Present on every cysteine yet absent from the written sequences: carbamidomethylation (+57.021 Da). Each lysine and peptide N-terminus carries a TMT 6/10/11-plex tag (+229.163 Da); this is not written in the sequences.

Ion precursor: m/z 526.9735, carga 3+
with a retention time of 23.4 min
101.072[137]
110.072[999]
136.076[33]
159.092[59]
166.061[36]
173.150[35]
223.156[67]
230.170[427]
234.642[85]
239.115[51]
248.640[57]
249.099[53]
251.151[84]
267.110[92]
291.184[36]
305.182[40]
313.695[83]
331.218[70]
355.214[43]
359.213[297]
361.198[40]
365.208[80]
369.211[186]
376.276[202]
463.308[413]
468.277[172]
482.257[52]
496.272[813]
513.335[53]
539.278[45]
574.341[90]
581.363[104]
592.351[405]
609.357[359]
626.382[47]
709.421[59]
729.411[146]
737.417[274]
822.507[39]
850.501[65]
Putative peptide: EHIQLHESK - 0.99
Formula: C64[13C]8H117N17[15N]2O20; Error: +3.5 ppm; Share of listed intensity explained: 90%; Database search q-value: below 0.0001; Protein match: Glycogen debranching enzyme (Agl, F8VPN4); Protein positions: 808-816; Residues the ladder does not order: none
What each peak is: 376.276 -> y1, 463.308 -> y2, 592.351 -> y3, 729.411 -> y4, 365.208 -> y4^2, 359.213 -> b1, 496.272 -> b2, 248.640 -> b2^2, 609.357 -> b3, 305.182 -> b3^2, 737.417 -> b4, 369.211 -> b4^2, 850.501 -> b5, 223.156 -> y2-H2O^2, 574.341 -> y3-H2O, 331.218 -> a1, 468.277 -> a2, 581.363 -> a3, 709.421 -> a4, 822.507 -> a5, 239.115 -> int. HE-CO, 249.099 -> int. HE-H2O, 251.151 -> int. HI, 267.110 -> int. HE, 101.072 -> Q immonium, 110.072 -> H immonium, 230.170 -> tag ion

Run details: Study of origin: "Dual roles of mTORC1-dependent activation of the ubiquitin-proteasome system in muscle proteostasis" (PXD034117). Sample species: Mus musculus. Sample conditions: material: skeletal muscle. The digestion used trypsin. The data come from Q Exactive HF.